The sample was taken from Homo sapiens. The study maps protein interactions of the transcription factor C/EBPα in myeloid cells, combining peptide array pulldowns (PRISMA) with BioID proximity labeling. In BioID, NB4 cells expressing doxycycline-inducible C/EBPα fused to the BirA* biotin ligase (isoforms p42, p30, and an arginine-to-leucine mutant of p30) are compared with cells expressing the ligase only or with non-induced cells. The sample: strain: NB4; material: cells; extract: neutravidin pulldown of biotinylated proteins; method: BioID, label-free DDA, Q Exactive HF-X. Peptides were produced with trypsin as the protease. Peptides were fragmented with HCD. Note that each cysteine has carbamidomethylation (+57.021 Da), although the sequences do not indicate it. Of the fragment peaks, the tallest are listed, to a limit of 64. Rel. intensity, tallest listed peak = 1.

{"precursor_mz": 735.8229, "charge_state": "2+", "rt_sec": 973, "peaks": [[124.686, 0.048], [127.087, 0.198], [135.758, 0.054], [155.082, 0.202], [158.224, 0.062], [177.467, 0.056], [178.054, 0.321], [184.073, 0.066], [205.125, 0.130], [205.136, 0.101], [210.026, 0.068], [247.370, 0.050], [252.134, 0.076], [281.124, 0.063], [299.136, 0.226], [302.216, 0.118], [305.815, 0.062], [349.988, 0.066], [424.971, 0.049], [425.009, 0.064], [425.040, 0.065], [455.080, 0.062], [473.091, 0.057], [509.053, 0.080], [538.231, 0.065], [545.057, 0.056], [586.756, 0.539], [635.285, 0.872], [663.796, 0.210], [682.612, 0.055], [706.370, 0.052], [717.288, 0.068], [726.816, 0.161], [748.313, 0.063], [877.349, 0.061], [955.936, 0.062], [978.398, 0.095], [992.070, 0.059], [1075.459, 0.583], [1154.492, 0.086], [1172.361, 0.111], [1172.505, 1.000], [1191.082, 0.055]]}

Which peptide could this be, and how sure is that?
GSGPPPTEEEEGER (99%)

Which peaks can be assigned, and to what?
| m/z | ion |
|---|---|
| 748.313 | y6 |
| 877.349 | y7 +E |
| 978.398 | y8 +T |
| 1075.459 | y9 +P |
| 538.231 | y9^2 |
| 1172.505 | y10 +P |
| 586.756 | y10^2 |
| 635.285 | y11^2 +P |
| 663.796 | y12^2 +G |
| 299.136 | b4 |
| 1154.492 | y10-H2O |
| 184.073 | b3-H2O |
| 281.124 | b4-H2O |
| 726.816 | parent-H2O^2 |
| 127.087 | int GP-CO |
| 155.082 | int GP |
| 252.134 | int GPP |

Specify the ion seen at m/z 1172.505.
It is y10 at m/z 1172.505: the last 10 residues (PPTEEEEGER), charge 1+.